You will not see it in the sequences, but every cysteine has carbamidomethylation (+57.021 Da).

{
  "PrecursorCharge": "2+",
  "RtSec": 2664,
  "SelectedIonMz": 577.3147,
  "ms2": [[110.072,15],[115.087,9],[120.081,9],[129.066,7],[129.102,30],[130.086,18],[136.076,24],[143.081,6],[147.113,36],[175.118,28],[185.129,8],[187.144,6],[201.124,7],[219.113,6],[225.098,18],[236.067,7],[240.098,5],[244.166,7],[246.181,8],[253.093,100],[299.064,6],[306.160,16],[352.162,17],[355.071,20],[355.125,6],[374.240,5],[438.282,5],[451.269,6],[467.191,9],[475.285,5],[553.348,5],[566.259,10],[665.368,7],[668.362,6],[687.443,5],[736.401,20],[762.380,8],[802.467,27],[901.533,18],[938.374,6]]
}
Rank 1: DHVDVLTQVK [0.99]
Explained intensity: 60%
From protein: Methyltransferase (LOC101253294, A0A3Q7GYL1)
Protein's organism: Solanum lycopersicum
Order taken from the database: D1-H2
Peaks accounted for:
ion	m/z
H immonium	110.072
y1-H2O+	129.102
y1-NH3+	130.086
y1+	147.113
a2+	225.098
y2+	246.181
b2+	253.093
b3+	352.162
y3+	374.240
y8++	451.269
b4+	467.191
y4+	475.285
b5+	566.259
y6+	687.443
b7-H2O+	762.380
y7+	802.467
y8+	901.533

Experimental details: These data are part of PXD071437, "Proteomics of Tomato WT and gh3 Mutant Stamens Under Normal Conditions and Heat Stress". Sample origin: Solanum lycopersicum. Sample details: strain: Micro-Tom; material: stamens from 10 mm floral buds. Proteolysis: trypsin. Tandem mass spectra were obtained on Q Exactive.